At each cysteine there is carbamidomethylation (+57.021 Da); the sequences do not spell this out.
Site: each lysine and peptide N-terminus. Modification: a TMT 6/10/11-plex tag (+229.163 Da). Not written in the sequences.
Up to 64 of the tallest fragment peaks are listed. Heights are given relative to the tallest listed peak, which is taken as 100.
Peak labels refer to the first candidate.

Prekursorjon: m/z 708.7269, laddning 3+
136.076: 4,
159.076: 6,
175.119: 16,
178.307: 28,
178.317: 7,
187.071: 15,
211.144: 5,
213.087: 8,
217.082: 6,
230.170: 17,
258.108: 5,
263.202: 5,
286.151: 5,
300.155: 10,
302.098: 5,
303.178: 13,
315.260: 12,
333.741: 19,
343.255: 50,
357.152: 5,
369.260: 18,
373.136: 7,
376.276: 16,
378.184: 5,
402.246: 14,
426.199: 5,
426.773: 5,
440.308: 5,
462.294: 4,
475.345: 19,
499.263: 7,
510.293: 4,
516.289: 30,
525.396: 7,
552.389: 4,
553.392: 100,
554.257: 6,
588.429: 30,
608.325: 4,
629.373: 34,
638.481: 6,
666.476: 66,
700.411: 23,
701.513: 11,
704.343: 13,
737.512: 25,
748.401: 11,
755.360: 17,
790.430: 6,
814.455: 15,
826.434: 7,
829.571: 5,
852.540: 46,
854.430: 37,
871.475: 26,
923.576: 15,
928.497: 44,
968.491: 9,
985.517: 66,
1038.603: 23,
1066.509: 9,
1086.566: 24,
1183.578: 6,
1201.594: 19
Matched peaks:
175.119,y1 +R
303.178,y2 +Q
402.246,y3 +V
516.289,y4 +N
629.373,y5 +L
700.411,y6 +A
814.455,y7 +N
871.475,y8 +G
928.497,y9 +G
985.517,y10 +G
1086.566,y11 +T
1201.594,y12 +D
343.255,b1 +I
440.308,b2 +P
553.392,b3 +I
666.476,b4 +I
737.512,b5 +A
852.540,b6 +D
923.576,b7 +A
1038.603,b8 +D
286.151,y2-NH3
499.263,y4-NH3
968.491,y10-NH3
1183.578,y12-H2O
315.260,a1
525.396,a3
638.481,a4
159.076,int TG
187.071,int AD
211.144,int PI
217.082,int DT
258.108,int ADA
300.155,int IAD
302.098,int DAD
373.136,int ADAD
510.293,int PIIAD
230.170,cleaved tag
Peptide: IPIIADADTGGGNALNVQR, 0.99
Mods: only the fixed ones
Calculated mass: 2123.1538 Da
Error: +2.4 ppm
Matched intensity: 72%
Cleavages seen: 18 of 18
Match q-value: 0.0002
Precursor neutral mass: 2123.159 Da

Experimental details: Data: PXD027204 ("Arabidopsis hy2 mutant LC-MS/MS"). Source organism: Arabidopsis thaliana. Sample details: strain: Col-4; material: seedlings; genotype: wild type; medium: half-strength Murashige and Skoog, 1% sucrose, agar; fraction: 5. Digestion: trypsin. Spectra were acquired by HCD fragmentation; the instrument was Orbitrap Fusion Lumos.